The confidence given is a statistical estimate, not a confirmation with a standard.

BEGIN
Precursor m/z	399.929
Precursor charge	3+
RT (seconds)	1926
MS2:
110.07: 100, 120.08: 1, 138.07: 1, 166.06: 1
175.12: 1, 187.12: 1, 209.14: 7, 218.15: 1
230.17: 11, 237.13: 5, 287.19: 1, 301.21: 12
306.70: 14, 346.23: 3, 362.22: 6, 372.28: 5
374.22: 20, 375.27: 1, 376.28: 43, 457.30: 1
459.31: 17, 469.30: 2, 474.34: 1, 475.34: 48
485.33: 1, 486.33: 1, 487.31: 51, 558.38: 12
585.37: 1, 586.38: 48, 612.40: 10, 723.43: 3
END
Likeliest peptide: (+229.16)-GSLVHVK(+229.16)
Reliability: 0.99
Also possible: none
Elemental formula: C49[13C]8H98N12[15N]2O13 | Calculated monoisotopic mass: 1196.7647 Da | Matched intensity: 93% | Observed mass: 1196.765 Da | Order not fixed by the main ion series: none
Peak identities:
immonium H: 110.07
internal-VH-28: 209.14
cleaved tag: 230.17
internal-VH: 237.13
b1: 287.19
y3^2+: 306.70
a2: 346.23
b5^2+: 362.22
b2: 374.22
y1: 376.28
a3: 459.31
b3-18: 469.30
y2: 475.34
b3: 487.31
a4: 558.38
b4: 586.38
y3: 612.40
b5: 723.43

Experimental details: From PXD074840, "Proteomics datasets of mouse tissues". This one is from Mus musculus. Conditions of this sample: strain: C57BL/6N; sex: male and female mixed in TMT set. Proteolytic enzyme: trypsin. Mass spectrometer: Orbitrap Exploris 240. Fragmentation method: HCD.